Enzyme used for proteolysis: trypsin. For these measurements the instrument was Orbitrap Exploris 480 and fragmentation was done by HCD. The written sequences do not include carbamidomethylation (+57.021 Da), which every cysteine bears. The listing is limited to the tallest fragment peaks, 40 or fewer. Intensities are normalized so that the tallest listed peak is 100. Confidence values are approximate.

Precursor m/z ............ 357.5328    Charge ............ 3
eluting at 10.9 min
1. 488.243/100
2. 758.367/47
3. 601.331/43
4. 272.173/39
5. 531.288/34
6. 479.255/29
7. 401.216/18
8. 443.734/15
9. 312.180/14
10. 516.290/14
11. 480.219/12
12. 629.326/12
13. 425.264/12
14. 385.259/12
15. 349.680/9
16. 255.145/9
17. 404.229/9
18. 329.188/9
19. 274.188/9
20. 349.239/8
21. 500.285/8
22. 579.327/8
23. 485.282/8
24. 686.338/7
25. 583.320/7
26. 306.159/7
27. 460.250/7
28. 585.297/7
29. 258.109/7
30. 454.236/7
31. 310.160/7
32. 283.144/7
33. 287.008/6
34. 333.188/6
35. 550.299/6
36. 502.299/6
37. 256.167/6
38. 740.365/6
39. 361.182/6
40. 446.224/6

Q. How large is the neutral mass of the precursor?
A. It is 1069.577 Da, since (m/z − 1.00728) × 3 gives that value.

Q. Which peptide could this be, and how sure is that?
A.
  LAKEEDLPR (near certain)

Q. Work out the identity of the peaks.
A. 255.145 -> y(2)-NH3+, 272.173 -> y(2)+, 306.159 -> y(5)-H2O++, 385.259 -> y(3)+, 443.734 -> y(7)++, 479.255 -> y(8)++, 500.285 -> y(4)+, 629.326 -> y(5)+, 686.338 -> b(6)+, 740.365 -> y(6)-H2O+, 758.367 -> y(6)+